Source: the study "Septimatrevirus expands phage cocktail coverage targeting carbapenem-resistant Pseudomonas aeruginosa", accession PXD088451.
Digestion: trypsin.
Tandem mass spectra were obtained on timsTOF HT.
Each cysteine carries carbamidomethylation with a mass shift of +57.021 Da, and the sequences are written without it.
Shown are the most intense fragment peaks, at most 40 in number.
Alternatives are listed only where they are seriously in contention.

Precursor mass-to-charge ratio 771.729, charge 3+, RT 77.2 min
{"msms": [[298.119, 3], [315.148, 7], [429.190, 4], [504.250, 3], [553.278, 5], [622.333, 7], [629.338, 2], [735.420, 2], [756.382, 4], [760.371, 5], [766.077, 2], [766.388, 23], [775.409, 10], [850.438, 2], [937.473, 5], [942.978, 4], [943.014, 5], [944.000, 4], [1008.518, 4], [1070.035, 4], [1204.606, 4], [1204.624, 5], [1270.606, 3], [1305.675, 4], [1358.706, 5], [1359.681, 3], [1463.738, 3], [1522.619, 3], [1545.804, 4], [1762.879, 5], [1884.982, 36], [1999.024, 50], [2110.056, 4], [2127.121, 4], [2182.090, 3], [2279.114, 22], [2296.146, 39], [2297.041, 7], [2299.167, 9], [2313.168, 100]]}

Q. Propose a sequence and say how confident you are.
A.
  WQNPEITHVVTASDIANYVR 99%

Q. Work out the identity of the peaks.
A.
mz,ion
2313.168,precursor
1999.024,y18
1884.982,y17
622.333,y5
315.148,b2
937.473,y8
553.278,b9^2+
1762.879,b16
1358.706,b12-H2O
429.190,b3
1545.804,y14
942.978,y17^2+
1204.606,b10
2110.056,y19-NH3
1070.035,b19^2+
1305.675,b11
2127.121,y19
1008.518,y9
1359.681,b12-NH3
1463.738,b13
298.119,b2-NH3
735.420,y6
850.438,y7

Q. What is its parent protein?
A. Phage protein (A0A6M4B7G0, Pseudomonas phage), residues 94 to 113.

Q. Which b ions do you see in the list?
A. b2, b3, b9, b10, b11, b13, b16 and b19.

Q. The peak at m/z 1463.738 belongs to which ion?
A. At m/z 1463.738 the ion is b13, which denotes the first 13 residues (WQNPEITHVVTAS), charge 1+.

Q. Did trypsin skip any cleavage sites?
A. Zero.